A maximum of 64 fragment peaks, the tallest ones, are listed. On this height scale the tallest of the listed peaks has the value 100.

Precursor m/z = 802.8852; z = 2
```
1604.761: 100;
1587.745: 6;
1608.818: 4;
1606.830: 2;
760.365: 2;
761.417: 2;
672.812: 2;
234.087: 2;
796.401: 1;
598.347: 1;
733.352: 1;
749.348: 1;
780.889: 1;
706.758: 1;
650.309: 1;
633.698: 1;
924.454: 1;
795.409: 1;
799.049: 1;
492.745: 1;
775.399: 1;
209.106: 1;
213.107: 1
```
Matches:
1) RDPGATMDAAETTLR (prob. 0.60)
Measured neutral mass: 1603.756 Da
Interpreted peaks:
1604.761,p
761.417,y7

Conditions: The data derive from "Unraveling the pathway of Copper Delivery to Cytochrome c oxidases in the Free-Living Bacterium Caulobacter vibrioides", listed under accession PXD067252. This sample is of Caulobacter vibrioides NA1000 origin. Recorded for this sample: strain: NA1000; material: whole cells. Cleavage enzyme: trypsin. Run on timsTOF Pro.